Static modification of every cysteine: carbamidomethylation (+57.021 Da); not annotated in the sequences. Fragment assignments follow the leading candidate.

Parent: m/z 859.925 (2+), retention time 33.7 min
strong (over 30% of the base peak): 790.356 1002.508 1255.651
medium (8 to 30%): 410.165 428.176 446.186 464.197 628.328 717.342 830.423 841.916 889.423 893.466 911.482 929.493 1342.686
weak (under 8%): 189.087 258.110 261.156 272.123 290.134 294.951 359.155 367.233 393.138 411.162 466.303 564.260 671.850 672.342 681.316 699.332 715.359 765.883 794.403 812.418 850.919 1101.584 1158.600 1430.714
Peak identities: {"y7+": 790.356, "y12+": 1255.651, "y9+": 1002.508, "y12++": 628.328, "y8+": 889.423, "b5-H2O+": 446.186, "b10+": 929.493, "b8+": 717.342, "b9+": 830.423, "b10-H2O+": 911.482, "b5+": 464.197, "y13+": 1342.686, "b3-H2O+": 272.123, "y13++": 671.850, "y11+": 1158.600, "b9-H2O+": 812.418, "parent-H2O++": 850.919, "b4-H2O+": 359.155, "b8-H2O+": 699.332, "y15++": 765.883, "internal PGVIV": 466.303, "internal PGVI": 367.233, "y5+": 564.260, "b2+": 189.087, "y10+": 1101.584, "b3+": 290.134, "y14++": 715.359, "y2+": 261.156}
Rank 1: STTSSPGVIVPESSENK
Certainty: confident, 99%
Modified residues: none
Elemental formula: C71H119N19O30
Calculated mass: 1717.8370 Da
Bonds covered: 11 of 16
Protein match: Geminin (GMNN, O75496)
Residues whose order the peaks leave open: S1-T2, P11-E12, S13-E15, N16-K17

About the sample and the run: The material is from Homo sapiens. Acquired with HCD fragmentation.